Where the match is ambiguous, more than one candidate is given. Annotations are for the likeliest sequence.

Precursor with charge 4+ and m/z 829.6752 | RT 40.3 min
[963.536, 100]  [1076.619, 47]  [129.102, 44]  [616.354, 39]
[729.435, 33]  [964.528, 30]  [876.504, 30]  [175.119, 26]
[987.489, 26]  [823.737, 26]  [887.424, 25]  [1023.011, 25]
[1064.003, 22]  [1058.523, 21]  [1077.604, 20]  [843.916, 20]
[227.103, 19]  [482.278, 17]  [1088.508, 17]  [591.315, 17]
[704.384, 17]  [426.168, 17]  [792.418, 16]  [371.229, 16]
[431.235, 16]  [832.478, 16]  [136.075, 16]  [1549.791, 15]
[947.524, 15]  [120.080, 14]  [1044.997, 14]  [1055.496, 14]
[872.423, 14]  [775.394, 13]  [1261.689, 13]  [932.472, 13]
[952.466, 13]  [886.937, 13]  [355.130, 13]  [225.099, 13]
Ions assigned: 175.119 [y1]; 431.235 [y3]; 616.354 [y4]; 729.435 [y5]; 876.504 [y6]; 963.536 [y7]; 1076.619 [y8]; 371.229 [b3]; 1064.003 [b21++]; 225.099 [internal SH]; 227.103 [internal EP]; 120.080 [imm. F]
Possible identities:
1. KIEPELEGSSAVTSHDSSTNGLISFIK[Carbamidomethyl]QQR, probability 40%
Neutral mass: 3314.672 Da

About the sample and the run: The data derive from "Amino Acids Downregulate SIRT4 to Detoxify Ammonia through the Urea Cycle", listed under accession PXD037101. The sample under study is from Mus musculus. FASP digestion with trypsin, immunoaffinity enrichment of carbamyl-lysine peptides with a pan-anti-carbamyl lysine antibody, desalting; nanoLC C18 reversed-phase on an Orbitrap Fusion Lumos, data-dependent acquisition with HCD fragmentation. Sample conditions: material: liver; extract: carbamyl-lysine peptide immunoenrichment. Cleaved with trypsin. Spectra were acquired by HCD fragmentation; the instrument was Orbitrap Fusion Lumos.